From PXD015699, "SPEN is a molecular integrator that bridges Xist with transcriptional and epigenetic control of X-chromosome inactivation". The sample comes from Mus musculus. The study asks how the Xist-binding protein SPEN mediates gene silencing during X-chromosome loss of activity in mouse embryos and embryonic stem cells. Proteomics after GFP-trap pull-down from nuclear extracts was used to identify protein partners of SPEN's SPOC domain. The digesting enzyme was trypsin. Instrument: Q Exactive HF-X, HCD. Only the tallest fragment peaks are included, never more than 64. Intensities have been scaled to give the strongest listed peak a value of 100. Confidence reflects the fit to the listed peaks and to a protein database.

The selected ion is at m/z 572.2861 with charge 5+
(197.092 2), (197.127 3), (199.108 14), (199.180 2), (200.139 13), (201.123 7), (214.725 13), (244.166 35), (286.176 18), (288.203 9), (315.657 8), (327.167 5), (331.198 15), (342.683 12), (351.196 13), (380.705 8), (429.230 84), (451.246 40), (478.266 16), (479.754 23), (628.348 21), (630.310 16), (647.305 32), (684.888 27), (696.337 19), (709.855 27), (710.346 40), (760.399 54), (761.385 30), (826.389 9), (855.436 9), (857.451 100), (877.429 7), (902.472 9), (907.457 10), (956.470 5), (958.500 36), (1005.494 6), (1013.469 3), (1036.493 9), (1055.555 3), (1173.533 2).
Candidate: KKEEDVGVERGNLETHEDSQVFSPK (90%)
Modifications: none
Monoisotopic mass: 2856.3890 Da
Precursor mass error: +1.8 ppm
Protein match: Zinc finger CCCH domain-containing protein 13 (Zc3h13, E9Q784)
Residues whose order the peaks leave open: K1-D5, G7-H16, D18-V21, P24-K25
Peak labels:
y2+ 244.166
b5++ 315.657
y3+ 331.198
y4+ 478.266
b5+ 630.310
y19+++ 710.346
y8+ 907.457
y9+ 1036.493
Looks chimeric with: AITPPQQPYK/2 at m/z 571.81, with b3+ 286.176, y6+ 760.399, y7+ 857.451, y8+ 958.500